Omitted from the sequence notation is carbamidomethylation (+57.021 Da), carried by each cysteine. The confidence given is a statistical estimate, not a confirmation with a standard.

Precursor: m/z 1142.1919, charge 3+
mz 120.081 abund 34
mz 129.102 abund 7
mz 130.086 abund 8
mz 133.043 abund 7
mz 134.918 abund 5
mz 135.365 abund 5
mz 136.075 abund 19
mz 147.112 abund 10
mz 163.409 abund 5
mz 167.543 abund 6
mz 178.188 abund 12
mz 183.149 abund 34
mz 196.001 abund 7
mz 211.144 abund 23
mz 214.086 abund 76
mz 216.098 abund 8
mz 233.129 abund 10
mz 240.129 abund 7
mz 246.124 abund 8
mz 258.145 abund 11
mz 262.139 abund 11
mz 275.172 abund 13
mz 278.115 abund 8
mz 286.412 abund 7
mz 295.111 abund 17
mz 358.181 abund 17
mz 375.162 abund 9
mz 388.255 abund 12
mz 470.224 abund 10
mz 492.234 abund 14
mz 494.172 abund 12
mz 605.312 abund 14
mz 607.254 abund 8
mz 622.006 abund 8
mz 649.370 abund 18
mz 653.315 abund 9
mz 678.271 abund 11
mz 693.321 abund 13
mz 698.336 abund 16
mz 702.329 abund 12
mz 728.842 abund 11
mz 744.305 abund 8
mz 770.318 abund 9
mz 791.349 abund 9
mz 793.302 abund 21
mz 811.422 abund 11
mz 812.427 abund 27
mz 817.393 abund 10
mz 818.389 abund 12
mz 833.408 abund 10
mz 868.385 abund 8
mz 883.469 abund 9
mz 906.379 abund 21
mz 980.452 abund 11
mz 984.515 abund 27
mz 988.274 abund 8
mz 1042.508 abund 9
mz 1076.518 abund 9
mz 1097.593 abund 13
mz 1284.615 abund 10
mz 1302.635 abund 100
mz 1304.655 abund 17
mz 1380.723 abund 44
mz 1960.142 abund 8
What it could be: no peptide assigned
Neutral mass: 3423.554 Da

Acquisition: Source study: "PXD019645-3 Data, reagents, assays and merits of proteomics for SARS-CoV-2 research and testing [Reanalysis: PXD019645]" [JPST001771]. Sample conditions: material: cells. The digesting enzyme was trypsin. Instrument used: Orbitrap Fusion Lumos.